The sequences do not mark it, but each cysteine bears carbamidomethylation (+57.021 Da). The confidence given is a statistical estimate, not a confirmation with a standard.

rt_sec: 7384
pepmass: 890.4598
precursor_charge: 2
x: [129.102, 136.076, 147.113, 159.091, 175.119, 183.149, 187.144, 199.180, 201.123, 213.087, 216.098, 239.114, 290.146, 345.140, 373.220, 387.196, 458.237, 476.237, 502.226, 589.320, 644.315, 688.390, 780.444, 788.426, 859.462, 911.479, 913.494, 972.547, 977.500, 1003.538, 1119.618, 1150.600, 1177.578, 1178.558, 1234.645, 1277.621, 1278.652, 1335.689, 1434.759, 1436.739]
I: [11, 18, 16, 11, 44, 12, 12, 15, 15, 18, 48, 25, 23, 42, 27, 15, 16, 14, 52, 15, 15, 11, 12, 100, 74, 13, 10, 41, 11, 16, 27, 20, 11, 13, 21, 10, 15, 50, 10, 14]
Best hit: ETLGTGAFSEVVLAEEK
ID confidence: 90%
Mods: none; Molecular formula: C78H126N18O29; Precursor mass error: +6.3 ppm; Matched intensity: 16%; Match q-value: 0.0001; Protein match: Calcium/calmodulin-dependent protein kinase type 1D (Camk1d, Q8BW96); Species: Mus musculus; Measured neutral mass: 1778.905 Da
Annotation:
- 1150.600: y10+
- 213.087: b2-H2O+
- 147.113: y1+
- 1003.538: y9+
- 1278.652: y12+
- 589.320: y5+
- 476.237: y4+
- 1436.739: y14+
- 688.390: y6+
- 129.102: y1-H2O+
Likely also present: SQEVTDFLAPLQTSSR (2+), giving y1+ 175.119, b2+ 216.098, b3+ 345.140, y7+ 788.426, y8+ 859.462, y9+ 972.547, y10+ 1119.618, y11+ 1234.645, y12+ 1335.689, y13+ 1434.759

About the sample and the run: The sample material stems from Mus musculus. The sample: genotype: wild type. The proteins underwent trypsin digestion. Instrument used: Q Exactive Plus. Fragmentation used: HCD.